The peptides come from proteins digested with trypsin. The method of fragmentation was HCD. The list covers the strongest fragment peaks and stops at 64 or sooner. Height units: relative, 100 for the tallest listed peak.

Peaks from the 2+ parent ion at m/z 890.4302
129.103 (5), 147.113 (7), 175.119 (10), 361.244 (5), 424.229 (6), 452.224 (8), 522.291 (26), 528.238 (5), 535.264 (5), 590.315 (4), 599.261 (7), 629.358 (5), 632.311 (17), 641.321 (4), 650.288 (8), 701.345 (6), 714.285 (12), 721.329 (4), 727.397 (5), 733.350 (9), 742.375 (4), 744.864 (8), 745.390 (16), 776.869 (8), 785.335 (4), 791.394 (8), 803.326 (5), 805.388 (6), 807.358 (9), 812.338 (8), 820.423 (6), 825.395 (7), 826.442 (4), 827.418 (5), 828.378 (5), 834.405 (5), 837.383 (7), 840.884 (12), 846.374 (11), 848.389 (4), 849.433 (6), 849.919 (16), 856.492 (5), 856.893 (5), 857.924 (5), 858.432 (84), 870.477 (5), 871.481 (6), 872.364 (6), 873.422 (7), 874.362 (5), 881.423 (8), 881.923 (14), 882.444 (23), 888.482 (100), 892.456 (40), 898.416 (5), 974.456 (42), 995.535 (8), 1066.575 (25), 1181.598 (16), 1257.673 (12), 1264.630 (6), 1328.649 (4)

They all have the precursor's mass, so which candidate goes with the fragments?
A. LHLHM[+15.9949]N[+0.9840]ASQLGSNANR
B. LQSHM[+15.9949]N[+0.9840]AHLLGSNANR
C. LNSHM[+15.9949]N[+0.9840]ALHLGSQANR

Choice C (LNSHM[+15.9949]N[+0.9840]ALHLGSQANR). Matched fragment ions of the b and y series: 2 for A, 1 for B and 15 for C.

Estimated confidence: firm
Fragment ions:
y1: 175.119
y6: 632.311
y7: 745.390
y8: 882.444
y9: 995.535
y10: 1066.575
y11: 1181.598
y12: 1328.649
y13++: 733.350
y14++: 776.869
b4: 452.224
b5: 599.261
b6: 714.285
b7: 785.335
b8: 898.416
y7-H2O: 727.397
y14-CH4SO++: 744.864
b5-CH4SO: 535.264
b6-CH4SO: 650.288
b7-CH4SO: 721.329
b8-CH4SO: 834.405
a4: 424.229
precursor-CH4SO++: 858.432
precursor-H2O++: 881.423
precursor-NH3++: 881.923